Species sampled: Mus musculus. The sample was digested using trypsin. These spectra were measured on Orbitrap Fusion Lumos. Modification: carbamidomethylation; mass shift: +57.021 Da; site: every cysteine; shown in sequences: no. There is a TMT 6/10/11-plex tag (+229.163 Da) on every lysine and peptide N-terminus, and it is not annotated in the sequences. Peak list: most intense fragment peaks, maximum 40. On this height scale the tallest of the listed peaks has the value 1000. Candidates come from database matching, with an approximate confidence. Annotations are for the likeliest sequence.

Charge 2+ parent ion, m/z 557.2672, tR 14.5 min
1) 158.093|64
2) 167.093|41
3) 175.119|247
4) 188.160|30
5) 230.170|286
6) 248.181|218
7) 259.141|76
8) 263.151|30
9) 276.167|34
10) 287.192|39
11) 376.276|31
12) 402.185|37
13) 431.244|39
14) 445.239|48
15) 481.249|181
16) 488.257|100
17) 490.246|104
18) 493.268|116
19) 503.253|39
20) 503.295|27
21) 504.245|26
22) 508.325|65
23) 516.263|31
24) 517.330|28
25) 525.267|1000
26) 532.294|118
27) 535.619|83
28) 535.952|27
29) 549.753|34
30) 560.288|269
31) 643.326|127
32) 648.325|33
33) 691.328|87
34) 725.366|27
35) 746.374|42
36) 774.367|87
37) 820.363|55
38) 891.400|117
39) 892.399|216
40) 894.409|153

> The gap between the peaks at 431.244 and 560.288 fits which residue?
gap=129.044; residue=glutamate (E); residue mass=129.043

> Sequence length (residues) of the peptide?
8 amino acid residues.

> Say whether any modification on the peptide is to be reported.
Yes - oxidation on M6.

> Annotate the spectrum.
y1+ +R at 175.12, y2+ +T at 276.17, b1+ +G at 287.19, b3+ +SG at 431.24, b4+ +E at 560.29, b5+ +M at 691.33, y1-NH3+ at 158.09, y2-NH3+ at 259.14, y4-CH4SO+ at 490.25, b6-CH4SO+ at 774.37, a4+ at 532.29, p-CH4SO++ at 525.27, whole tag at 230.17

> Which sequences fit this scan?
GSGEMM[Oxidation]TR
Match probability: 0.90
Competing matches: GSGEM[Oxidation]MTR (0.05)
The site of the modification is ambiguous.

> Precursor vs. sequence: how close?
Since the calculated m/z is 557.2651, the error works out to +3.7 ppm.